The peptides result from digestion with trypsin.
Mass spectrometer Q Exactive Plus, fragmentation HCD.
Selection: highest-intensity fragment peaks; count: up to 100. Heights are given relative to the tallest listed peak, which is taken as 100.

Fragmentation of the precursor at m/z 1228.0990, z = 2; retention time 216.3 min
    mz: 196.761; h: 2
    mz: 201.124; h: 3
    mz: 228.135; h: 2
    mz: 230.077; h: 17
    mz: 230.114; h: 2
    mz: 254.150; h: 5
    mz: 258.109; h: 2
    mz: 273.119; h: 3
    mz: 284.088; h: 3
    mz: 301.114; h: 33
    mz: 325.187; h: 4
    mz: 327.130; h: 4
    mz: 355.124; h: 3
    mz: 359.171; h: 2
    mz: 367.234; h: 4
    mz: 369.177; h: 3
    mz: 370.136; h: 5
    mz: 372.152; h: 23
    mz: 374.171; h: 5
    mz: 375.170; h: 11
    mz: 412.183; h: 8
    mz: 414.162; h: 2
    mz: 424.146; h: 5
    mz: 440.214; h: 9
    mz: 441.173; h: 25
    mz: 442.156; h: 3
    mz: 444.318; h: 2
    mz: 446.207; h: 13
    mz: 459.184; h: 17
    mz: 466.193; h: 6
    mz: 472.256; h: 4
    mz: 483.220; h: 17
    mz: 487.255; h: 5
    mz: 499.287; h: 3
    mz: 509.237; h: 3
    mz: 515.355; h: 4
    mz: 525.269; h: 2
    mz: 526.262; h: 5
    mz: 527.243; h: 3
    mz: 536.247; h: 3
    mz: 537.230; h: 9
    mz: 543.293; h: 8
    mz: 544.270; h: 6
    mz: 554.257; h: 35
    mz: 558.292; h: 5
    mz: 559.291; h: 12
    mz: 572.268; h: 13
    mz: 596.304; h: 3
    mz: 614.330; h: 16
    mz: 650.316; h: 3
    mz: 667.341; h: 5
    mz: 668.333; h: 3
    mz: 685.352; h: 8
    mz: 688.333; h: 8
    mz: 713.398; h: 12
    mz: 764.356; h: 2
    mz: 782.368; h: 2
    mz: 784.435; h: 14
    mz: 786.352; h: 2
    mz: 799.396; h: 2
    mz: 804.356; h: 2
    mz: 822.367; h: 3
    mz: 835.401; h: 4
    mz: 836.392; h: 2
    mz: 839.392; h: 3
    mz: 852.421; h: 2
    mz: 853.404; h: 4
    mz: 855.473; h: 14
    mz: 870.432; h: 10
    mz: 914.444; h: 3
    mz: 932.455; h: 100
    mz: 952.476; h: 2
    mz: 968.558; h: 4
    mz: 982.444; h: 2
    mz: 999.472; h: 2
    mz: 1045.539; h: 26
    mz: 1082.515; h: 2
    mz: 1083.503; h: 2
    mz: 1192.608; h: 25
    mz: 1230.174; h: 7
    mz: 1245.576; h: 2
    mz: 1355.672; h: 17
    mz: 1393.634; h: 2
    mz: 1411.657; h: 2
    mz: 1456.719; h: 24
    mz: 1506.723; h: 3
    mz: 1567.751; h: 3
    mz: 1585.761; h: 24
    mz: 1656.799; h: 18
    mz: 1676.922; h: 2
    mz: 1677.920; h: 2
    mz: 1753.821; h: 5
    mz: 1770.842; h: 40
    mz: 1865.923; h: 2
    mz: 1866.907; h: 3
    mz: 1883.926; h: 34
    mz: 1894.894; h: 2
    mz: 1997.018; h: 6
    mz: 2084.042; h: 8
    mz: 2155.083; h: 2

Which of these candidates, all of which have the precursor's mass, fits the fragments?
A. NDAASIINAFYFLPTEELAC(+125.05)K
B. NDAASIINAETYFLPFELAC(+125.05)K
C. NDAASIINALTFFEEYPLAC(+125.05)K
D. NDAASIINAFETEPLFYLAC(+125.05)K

Chosen: B (NDAASIINAETYFLPFELAC(+125.05)K). Number of matched b and y ions: 19 for A, 26 for B, 18 for C and 18 for D.

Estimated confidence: 0.99
Peak assignments: 201.124 (internal SI); 228.135 (internal IN); 230.077 (b2+); 230.114 (internal AAS); 258.109 (internal DAA); 273.119 (a3+); 284.088 (b3-NH3+); 301.114 (b3+); 355.124 (b4-NH3+); 372.152 (b4+); 374.171 (internal PFE); 375.170 (y2+); 441.173 (b5-H2O+); 442.156 (b5-NH3+); 446.207 (y3+); 459.184 (b5+); 487.255 (internal LPFE); 525.269 (internal TYFL); 544.270 (a6+); 554.257 (b6-H2O+); 558.292 (internal PFELA); 559.291 (y4+); 572.268 (b6+); 667.341 (b7-H2O+); 685.352 (b7+); 688.333 (y5+); 782.368 (b8-NH3+); 786.352 (internal PFELAC(+125.05)); 799.396 (b8+); 835.401 (y6+); 852.421 (b9-H2O+); 853.404 (b9-NH3+); 870.432 (b9+); 914.444 (y7-H2O+); 932.455 (y7+); 982.444 (b10-NH3+); 999.472 (b10+); 1045.539 (y8+); 1082.515 (b11-H2O+); 1083.503 (b11-NH3+); 1192.608 (y9+); 1245.576 (b12-H2O+); 1355.672 (y10+); 1393.634 (b13-NH3+); 1456.719 (y11+); 1506.723 (b14-NH3+); 1567.751 (y12-H2O+); 1585.761 (y12+); 1656.799 (y13+); 1753.821 (y14-NH3+); 1770.842 (y14+); 1865.923 (y15-H2O+); 1866.907 (y15-NH3+); 1883.926 (y15+); 1997.018 (y16+); 2084.042 (y17+); 2155.083 (y18+)